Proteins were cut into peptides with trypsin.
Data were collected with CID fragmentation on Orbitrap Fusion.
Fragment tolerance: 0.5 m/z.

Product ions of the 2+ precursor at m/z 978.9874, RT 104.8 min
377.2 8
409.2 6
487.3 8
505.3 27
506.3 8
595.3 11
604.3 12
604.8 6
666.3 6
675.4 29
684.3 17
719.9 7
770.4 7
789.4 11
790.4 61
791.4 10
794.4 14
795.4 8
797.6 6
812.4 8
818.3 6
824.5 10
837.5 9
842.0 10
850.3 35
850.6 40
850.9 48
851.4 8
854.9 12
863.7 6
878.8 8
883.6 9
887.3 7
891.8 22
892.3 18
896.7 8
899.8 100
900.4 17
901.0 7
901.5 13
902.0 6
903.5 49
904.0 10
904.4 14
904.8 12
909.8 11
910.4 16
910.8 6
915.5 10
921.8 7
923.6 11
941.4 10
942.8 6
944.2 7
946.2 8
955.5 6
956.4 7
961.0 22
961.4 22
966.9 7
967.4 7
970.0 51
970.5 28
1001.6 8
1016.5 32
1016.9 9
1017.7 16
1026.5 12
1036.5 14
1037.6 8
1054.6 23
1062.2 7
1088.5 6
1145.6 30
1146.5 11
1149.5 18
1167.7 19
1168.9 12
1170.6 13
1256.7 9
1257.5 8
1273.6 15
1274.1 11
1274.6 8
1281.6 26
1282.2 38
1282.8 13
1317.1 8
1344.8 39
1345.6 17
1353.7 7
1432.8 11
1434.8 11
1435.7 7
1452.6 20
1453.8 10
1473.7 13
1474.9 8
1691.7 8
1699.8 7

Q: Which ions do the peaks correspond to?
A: 377.2 = y_3; 505.3 = y_4; 604.3 = y_5; 675.4 = y_6; 790.4 = y_7; 903.5 = y_8; 1016.5 = y_9; 1145.6 = y_10; 1273.6 = y_11; 1344.8 = y_12; 1473.7 = y_13; 1699.8 = y_15; 850.9 = y_15++; 684.3 = b_7; 812.4 = b_8; 941.4 = b_9; 1054.6 = b_10; 1167.7 = b_11; 1353.7 = b_13; 1452.6 = b_14; 487.3 = y_4-H2O; 1256.7 = y_11-NH3; 595.3 = b_6-H2O; 666.3 = b_7-H2O; 794.4 = b_8-H2O; 923.6 = b_9-H2O; 1036.5 = b_10-H2O; 1149.5 = b_11-H2O; 1434.8 = b_14-H2O; 1691.7 = b_16-H2O; 970.0 = p-H2O++; 506.3 = y_4 iso1; 791.4 = y_7 iso1; 1146.5 = y_10 iso1; 1168.9 = b_11 iso1; 1257.5 = y_11-NH3 iso1; 1345.6 = y_12 iso1; 1453.8 = b_14 iso1; 1474.9 = y_13 iso1

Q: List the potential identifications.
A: VGTPEEAQEILDAVQETK
Confidence: 99%

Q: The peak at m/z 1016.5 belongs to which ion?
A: mz=1016.5; ion=y_9; description=the last 9 residues (ILDAVQETK), charge 1+

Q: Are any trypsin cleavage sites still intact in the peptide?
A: Count: 0.